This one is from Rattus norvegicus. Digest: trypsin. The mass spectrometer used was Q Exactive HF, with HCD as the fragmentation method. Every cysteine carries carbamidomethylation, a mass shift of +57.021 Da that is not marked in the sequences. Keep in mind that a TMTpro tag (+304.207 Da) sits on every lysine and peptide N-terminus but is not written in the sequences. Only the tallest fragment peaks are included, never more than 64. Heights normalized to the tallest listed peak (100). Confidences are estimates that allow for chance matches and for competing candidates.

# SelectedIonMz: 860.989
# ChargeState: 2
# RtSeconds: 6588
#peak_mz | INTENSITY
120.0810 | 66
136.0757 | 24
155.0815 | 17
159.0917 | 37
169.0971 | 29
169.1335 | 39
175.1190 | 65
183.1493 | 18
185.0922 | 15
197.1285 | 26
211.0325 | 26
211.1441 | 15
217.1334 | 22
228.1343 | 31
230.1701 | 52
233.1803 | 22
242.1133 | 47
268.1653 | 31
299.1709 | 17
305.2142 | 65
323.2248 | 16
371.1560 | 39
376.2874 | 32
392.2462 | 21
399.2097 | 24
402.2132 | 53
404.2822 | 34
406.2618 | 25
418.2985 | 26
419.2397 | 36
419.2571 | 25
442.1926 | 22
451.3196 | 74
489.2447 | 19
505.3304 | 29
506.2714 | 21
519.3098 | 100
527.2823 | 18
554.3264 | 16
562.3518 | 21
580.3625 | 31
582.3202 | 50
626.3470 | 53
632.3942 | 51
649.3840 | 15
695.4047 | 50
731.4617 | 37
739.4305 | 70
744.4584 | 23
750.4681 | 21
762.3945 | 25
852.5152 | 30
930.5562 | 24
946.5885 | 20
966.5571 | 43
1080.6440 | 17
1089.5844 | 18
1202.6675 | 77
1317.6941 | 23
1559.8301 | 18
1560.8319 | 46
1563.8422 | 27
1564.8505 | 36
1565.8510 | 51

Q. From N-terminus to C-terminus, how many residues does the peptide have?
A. It has 12 residues.

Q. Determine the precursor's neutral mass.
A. It is 1719.963 Da, since (m/z − 1.00728) × 2 gives that value.

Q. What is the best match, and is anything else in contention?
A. VDIVQAVWSPFR
Estimated confidence: near certain, 99%
Next best: nothing close

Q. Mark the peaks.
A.
| m/z | ion |
|---|---|
| 120.0810 | imm(F) |
| 159.0917 | imm(W) |
| 175.1190 | y1 |
| 299.1709 | internal VQA |
| 305.2142 | whole tag |
| 376.2874 | a1 |
| 402.2132 | y3-NH3 |
| 404.2822 | b1 |
| 419.2397 | y3 |
| 489.2447 | y4-NH3 |
| 506.2714 | y4 |
| 519.3098 | b2 |
| 632.3942 | b3 |
| 731.4617 | b4 |
| 930.5562 | b6 |
| 1089.5844 | y9 |
| 1202.6675 | y10 |
| 1317.6941 | y11 |

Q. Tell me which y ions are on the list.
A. y1, y3, y4, y9, y10 and y11.

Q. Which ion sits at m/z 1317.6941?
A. The ion observed at m/z 1317.6941 is y11. It represents the last 11 residues (DIVQAVWSPFR), charge 1+.

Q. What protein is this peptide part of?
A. Vitamin K-dependent gamma-carboxylase (Ggcx, O88496), residues 486 to 497.